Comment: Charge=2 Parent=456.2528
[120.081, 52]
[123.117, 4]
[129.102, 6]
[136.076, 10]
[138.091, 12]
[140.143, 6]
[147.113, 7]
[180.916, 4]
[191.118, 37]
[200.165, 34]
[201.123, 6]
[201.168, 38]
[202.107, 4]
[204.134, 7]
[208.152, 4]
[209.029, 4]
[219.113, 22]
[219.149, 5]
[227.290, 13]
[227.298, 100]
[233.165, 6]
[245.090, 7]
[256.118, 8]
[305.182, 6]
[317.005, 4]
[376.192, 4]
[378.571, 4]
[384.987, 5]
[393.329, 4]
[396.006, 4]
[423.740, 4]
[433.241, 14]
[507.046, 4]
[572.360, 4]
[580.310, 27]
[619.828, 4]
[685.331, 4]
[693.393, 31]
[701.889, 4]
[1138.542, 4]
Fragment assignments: y1 +K (147.113) | y2 +G (204.134) | y3 +T (305.182) | y5 +GA (433.241) | y6 +F (580.310) | y7 +L (693.393) | b2 +AF (219.113) | y1-H2O (129.102) | a2 (191.118) | imm(F) (120.081)
Proposed peptide: AFLFGATGK (high)
Mods: none; Monoisotopic mass: 910.4913 Da; Precursor error: -0.2 ppm; Explained intensity: 39%; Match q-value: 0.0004; Specificity: one end was not made by the enzyme; Order not fixed by the main ion series: A1-F2, G5-A6

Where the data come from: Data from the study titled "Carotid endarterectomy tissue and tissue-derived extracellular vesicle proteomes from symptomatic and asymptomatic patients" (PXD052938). The sample comes from Homo sapiens. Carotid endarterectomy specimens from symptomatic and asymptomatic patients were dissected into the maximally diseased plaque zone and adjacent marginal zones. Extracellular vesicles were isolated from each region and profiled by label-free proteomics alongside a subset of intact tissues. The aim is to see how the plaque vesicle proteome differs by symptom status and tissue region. Digestion enzyme: trypsin. Instrument used: Orbitrap Exploris 480. Fragmentation used: HCD.